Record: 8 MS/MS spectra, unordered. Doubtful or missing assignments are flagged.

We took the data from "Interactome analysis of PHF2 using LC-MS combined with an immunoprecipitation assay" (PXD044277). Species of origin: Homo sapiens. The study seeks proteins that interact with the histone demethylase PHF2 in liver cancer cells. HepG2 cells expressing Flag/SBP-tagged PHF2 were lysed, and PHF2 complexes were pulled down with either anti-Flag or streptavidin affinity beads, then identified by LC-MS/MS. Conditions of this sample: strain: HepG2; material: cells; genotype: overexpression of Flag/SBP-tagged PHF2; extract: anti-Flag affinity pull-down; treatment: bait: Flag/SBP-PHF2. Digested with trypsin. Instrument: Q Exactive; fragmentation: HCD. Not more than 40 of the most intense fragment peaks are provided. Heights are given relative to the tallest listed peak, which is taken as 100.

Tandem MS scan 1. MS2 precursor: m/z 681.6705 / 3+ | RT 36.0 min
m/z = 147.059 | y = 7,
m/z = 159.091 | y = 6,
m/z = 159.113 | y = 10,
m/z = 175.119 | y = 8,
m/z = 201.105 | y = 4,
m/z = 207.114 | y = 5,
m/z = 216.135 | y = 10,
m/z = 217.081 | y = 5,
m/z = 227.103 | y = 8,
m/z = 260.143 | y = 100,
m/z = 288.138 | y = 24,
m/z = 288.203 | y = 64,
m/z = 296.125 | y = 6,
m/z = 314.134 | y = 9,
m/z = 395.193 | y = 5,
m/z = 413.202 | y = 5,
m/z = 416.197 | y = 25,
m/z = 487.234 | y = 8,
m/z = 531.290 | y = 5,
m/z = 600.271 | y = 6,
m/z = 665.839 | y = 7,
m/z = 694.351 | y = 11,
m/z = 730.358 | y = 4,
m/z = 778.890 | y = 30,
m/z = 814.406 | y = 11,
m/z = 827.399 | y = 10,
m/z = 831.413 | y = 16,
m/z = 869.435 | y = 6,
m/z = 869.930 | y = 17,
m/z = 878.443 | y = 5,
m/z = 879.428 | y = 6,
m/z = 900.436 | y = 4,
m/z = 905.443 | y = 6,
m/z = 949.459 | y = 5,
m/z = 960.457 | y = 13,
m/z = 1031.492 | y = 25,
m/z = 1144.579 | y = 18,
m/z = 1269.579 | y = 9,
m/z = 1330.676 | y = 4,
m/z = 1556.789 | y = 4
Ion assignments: y1 +R = 175.119, y2 +L = 288.203, y4 +QD = 531.290, y5 +Y = 694.351, y6 +H = 831.413, y7 +E = 960.457, y8 +A = 1031.492, y9 +L = 1144.579, y11 +SV = 1330.676, y11 2+ = 665.839, y12 2+ +E = 730.358, y13 +P = 1556.789, y13 2+ = 778.890, y14 2+ +A = 814.406, y15 2+ +Q = 878.443, b2 +(+43.01)-ML = 288.138, b3 +Q = 416.197, b4 +A = 487.234, y15-H2O 2+ = 869.435, y15-NH3 2+ = 869.930, a1 = 147.059, a2 = 260.143, int. ES = 217.081, int. PE = 227.103, int. PES-H2O = 296.125, int. PES = 314.134, int. PESV = 413.202
Leading candidate: (+43.01)-MLQAPESVLAEHYQDLR
Reliability: 0.85
Lower-ranked matches: something unlisted, probability 0.15
Elemental formula: C88H139N25O29S | Protein match: Nucleoside diphosphate kinase, mitochondrial (NME4, O00746)

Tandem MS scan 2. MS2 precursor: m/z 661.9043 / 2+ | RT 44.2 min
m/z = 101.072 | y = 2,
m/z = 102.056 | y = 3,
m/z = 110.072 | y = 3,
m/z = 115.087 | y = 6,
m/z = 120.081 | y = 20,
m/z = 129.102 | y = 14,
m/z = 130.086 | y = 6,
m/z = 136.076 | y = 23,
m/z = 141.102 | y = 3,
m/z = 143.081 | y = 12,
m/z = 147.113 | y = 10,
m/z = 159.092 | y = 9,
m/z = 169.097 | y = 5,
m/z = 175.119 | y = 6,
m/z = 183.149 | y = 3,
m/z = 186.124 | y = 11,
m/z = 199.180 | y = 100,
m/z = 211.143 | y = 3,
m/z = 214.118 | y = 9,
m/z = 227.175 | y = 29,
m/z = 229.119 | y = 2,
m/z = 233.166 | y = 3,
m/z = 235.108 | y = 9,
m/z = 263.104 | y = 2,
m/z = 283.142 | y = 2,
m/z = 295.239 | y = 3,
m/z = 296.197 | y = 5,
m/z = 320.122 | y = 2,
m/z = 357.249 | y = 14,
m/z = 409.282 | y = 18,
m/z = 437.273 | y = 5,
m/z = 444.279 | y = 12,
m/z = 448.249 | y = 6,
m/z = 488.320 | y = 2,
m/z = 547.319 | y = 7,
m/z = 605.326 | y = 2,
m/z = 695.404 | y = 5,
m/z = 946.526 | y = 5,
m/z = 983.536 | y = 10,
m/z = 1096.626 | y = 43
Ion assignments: y1 +K = 147.113, y3 +PI = 357.249, y4 +S = 444.279, y9 = 983.536, y10 +L = 1096.626, b2 +II = 227.175, b4 +LD(-18.01) = 437.273, y1-H2O = 129.102, y1-NH3 = 130.086, a2 = 199.180, a4 = 409.282, int. PI-CO = 183.149, int. PI = 211.143, Imm-E = 102.056
Leading candidate: IILD(-18.01)LISESPIK
Reliability: 0.85
Lower-ranked matches: something unlisted, probability 0.15
Elemental formula: C62H107N13O18 | Protein match: Heterogeneous nuclear ribonucleoprotein K (HNRNPK, P61978)

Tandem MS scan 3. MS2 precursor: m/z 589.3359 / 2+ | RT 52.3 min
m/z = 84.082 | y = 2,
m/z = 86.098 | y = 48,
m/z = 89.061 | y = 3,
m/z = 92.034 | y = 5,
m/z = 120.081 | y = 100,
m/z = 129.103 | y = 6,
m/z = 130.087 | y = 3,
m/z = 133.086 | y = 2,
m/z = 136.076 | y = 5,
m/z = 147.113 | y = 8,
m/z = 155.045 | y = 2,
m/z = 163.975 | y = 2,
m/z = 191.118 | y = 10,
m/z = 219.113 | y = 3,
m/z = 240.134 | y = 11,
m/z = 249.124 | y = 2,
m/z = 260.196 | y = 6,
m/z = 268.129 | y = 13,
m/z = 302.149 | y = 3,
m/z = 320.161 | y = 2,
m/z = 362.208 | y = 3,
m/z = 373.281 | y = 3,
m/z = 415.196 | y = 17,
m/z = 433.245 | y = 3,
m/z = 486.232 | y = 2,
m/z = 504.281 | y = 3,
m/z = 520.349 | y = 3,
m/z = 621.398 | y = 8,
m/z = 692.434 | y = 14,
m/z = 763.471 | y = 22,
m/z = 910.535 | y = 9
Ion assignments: y1 +K = 147.113, y2 +I = 260.196, y3 +L = 373.281, y4 +F = 520.349, y5 +T = 621.398, y6 +A = 692.434, y7 +A = 763.471, y8 +F = 910.535, b2 +GD(-18.01) = 155.045, b3 +L = 268.129, b4 +F = 415.196, b5 +A = 486.232, y1-H2O = 129.103, y1-NH3 = 130.087, a3 = 240.134, int. FA-CO = 191.118, int. FA = 219.113, int. TF = 249.124, int. ATF-H2O = 302.149, int. ATF = 320.161, int. TFL = 362.208, int. ATFL = 433.245, Imm-K-NH3 = 84.082, Imm-L/I = 86.098, Imm-F = 120.081
Leading candidate: GD(-18.01)LFAATFLIK
Reliability: 0.85
Lower-ranked matches: something unlisted, probability 0.15
Elemental formula: C58H88N12O14 | Protein match: Rabankyrin-5 (ANKFY1, Q9P2R3)

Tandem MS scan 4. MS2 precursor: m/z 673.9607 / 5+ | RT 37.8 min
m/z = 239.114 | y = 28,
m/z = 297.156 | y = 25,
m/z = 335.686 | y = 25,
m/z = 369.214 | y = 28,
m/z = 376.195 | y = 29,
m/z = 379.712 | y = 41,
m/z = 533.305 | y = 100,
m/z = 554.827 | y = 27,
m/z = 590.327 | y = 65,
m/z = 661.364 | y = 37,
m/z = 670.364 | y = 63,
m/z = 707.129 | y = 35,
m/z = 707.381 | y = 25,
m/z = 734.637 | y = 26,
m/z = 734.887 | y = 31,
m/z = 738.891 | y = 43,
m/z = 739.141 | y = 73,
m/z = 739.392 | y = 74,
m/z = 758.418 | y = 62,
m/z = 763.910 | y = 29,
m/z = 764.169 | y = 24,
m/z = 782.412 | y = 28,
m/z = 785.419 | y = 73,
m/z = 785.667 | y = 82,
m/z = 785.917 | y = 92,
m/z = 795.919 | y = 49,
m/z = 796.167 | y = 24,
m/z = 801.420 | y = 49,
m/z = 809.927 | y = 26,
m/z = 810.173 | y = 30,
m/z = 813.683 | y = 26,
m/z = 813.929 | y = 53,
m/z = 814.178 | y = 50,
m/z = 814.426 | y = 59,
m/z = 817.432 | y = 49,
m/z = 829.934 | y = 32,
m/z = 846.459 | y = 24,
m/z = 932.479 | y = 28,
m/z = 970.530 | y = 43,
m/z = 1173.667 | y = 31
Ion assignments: y5 = 533.305, y6 +H = 670.364, y6 2+ = 335.686, y7 +F = 817.432, y15 2+ = 801.420, b3-H2O = 297.156
Leading candidate: LNSVQSSERPLFLVH(+57.02)PIEGSTTVFHSLASR
Reliability: 0.20
Lower-ranked matches: LNSVQSSE(+57.02)RPLFLVHPIEGSTTVFHSLASR, probability 0.10; something unlisted, probability 0.70
Too few site-determining ions to place the modification firmly.

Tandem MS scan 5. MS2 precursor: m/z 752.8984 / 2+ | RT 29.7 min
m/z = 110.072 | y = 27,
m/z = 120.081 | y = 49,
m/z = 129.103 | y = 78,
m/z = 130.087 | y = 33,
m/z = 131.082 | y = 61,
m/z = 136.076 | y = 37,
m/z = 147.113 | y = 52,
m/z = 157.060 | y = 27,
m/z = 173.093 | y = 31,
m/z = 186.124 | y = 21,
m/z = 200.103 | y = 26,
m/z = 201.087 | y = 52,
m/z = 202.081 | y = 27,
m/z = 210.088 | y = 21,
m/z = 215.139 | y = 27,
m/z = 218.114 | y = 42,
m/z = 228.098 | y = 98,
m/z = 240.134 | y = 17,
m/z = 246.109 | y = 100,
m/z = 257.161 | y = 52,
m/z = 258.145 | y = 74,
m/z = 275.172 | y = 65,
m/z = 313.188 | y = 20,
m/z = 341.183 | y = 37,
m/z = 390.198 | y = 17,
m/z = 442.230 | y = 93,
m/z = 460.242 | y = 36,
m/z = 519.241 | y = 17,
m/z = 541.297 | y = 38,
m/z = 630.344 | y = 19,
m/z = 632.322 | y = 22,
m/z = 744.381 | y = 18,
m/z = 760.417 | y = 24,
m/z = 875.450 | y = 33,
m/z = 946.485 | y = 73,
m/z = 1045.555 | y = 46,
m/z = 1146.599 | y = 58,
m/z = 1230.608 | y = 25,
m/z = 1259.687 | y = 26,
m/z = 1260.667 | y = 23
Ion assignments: y1 +K = 147.113, y2 +Q = 275.172, y3 +D = 390.198, y4 +E = 519.241, y5 +I = 632.322, y6 +K = 760.417, y7 +D = 875.450, y8 +A = 946.485, y9 +V = 1045.555, y10 +T = 1146.599, y11 +L = 1259.687, b2 +(+57.02)-TS = 246.109, b4 +LT = 460.242, b6 +VA = 630.344, b11 = 1230.608, y1-H2O = 129.103, y1-NH3 = 130.087, y2-H2O = 257.161, y2-NH3 = 258.145, b2-H2O = 228.098, b3-H2O = 341.183, b4-H2O = 442.230, b5-H2O = 541.297, a1 = 131.082, a2 = 218.114, precursor-NH3 2+ = 744.381, int. LT = 215.139
Leading candidate: (+57.02)-TSLTVADKIEDQK
Reliability: 0.75
Lower-ranked matches: something unlisted, probability 0.25

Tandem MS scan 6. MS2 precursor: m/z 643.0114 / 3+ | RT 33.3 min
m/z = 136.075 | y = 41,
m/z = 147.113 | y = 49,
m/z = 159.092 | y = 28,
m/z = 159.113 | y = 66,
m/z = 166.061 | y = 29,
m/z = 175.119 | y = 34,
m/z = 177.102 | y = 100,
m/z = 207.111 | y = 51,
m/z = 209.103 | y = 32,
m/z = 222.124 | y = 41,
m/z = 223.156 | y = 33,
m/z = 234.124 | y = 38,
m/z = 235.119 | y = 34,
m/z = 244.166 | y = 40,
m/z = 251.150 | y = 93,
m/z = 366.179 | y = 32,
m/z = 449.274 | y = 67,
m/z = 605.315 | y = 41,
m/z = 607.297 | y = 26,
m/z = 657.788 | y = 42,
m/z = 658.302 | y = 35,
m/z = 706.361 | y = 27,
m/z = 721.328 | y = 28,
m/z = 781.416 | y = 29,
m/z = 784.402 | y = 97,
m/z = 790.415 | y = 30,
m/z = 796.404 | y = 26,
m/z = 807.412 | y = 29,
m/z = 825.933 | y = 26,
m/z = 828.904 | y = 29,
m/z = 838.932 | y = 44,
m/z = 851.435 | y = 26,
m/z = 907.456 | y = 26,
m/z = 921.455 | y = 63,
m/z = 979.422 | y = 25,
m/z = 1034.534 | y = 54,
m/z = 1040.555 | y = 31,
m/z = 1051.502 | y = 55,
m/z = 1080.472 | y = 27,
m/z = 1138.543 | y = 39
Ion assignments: y1 +K = 147.113, y5 = 607.297, y6 +V = 706.361, y7 +T = 807.412, y8 +N = 921.455, y9 +L = 1034.534, y14 2+ = 781.416, y15 2+ +D = 838.932, y16 2+ +H = 907.456, y16 3+ = 605.315, b2 +LH = 251.150, b3 +D = 366.179, a2 = 223.156
Leading candidate: LHDAASK(+57.02)LLNTVEETTK
Reliability: 0.65
Lower-ranked matches: something unlisted, probability 0.35

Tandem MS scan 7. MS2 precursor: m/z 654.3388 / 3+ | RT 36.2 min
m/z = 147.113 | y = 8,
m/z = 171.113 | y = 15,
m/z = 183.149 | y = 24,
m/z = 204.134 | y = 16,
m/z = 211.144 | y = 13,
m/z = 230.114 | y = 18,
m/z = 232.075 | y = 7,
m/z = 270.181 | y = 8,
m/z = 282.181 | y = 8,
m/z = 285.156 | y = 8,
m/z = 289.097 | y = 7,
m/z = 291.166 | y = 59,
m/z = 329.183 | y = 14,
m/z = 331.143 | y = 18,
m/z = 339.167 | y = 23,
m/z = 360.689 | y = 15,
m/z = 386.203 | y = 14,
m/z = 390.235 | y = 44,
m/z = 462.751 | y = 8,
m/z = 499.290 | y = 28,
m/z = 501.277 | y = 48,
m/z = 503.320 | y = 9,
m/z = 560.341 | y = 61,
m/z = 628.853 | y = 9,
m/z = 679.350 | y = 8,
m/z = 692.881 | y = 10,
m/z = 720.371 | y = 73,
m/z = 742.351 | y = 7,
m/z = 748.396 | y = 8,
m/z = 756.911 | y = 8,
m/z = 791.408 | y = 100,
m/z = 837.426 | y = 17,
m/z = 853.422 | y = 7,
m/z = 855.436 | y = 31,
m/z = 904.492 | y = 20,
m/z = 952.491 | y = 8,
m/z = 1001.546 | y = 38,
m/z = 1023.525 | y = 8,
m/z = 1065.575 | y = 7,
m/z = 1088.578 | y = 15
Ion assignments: y1 +K = 147.113, y2 +G = 204.134, y3 +S = 291.166, y4 +V = 390.235, y5 +I = 503.320, y6 +G = 560.341, y7 +C(+57.02) = 720.371, y7 2+ = 360.689, y8 +A = 791.408, y9 +L = 904.492, y10 +P = 1001.546, y10 2+ = 501.277, y11 +S = 1088.578, b2 +IG = 171.113, b3 +V = 270.181, y13-H2O 2+ = 679.350, int. PL-CO = 183.149, int. PL = 211.144, int. AC(+57.02) = 232.075, int. PLA = 282.181, int. GVGA = 285.156, int. AC(+57.02)G = 289.097, int. C(+57.02)GI = 331.143
Leading candidate: IGVGAM(+57.02)TWSPLAC(+57.02)GIVSGK
Reliability: 0.35
Lower-ranked matches: (+57.02)-IGVGAMTWSPLAC(+57.02)GIVSGK, probability 0.05; something unlisted, probability 0.60
Too few site-determining ions to place the modification firmly.

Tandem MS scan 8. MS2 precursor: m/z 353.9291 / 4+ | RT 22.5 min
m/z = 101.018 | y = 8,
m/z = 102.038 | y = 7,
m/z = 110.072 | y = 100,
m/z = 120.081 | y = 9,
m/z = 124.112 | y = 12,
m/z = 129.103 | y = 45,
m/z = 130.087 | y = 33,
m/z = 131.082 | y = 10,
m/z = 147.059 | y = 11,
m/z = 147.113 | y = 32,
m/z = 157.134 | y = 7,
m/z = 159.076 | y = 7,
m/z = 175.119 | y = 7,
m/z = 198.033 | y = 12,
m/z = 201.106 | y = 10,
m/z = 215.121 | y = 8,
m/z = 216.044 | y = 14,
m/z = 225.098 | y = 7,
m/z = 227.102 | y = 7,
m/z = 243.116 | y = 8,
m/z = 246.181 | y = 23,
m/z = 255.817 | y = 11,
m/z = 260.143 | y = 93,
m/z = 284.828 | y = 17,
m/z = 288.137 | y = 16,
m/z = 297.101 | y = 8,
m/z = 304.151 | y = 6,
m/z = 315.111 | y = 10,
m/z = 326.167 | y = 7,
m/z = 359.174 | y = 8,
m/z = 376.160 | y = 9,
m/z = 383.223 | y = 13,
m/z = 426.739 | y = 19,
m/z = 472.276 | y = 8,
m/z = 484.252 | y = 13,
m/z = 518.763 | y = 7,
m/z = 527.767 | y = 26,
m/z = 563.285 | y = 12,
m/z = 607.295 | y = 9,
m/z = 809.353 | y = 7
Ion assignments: y1 +K = 147.113, y2 +V = 246.181, y4 +PE = 472.276, y6 2+ +HR = 383.223, y6 3+ = 255.817, y7 2+ +S = 426.739, y7 3+ = 284.828, y8 2+ +D = 484.252, y9 2+ +S = 527.767, y10 2+ +A = 563.285, b2 +(+43.01)-MI = 288.137, b3 +A = 359.174, y1-H2O = 129.103, y1-NH3 = 130.087, y9-H2O 2+ = 518.763, a1 = 147.059, a2 = 260.143, int. AS-CO = 131.082, int. AS = 159.076, int. SH = 225.098, int. PE = 227.102, Imm-H = 110.072
Leading candidate: (+43.01)-MIASDSHRPEVK
Reliability: 0.80
Lower-ranked matches: something unlisted, probability 0.20